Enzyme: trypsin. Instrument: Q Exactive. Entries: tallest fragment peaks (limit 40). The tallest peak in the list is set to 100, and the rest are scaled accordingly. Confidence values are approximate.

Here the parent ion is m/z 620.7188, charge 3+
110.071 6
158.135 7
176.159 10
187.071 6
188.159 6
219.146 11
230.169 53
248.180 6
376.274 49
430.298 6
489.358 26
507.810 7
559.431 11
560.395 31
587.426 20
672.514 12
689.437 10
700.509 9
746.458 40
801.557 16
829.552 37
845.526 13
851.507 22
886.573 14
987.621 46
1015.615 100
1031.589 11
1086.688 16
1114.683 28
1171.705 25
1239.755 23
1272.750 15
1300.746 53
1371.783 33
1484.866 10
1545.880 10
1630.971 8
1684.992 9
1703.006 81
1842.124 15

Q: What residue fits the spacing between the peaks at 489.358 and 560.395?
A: The gap comes to 71.037. The residue that fits is alanine (A), residue mass 71.037.

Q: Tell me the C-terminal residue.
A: K, that is, lysine.

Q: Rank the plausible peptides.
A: (tmt)-K(tmt)LEGEVGEALK(tmt)
Conf.: 0.99

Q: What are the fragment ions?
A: {"internal EG": 187.07, "tag ion": 230.17, "y1+": 376.27, "y2+": 489.36, "a1+": 559.43, "y3+": 560.40, "b1+": 587.43, "a2+": 672.51, "y4+": 689.44, "b2+": 700.51, "y5+": 746.46, "a3+": 801.56, "b3+": 829.55, "y6+": 845.53, "b4+": 886.57, "a5+": 987.62, "b5+": 1015.62, "y8+": 1031.59, "a6+": 1086.69, "b6+": 1114.68, "b7+": 1171.71, "a8+": 1272.75, "b8+": 1300.75, "b9+": 1371.78, "b10+": 1484.87}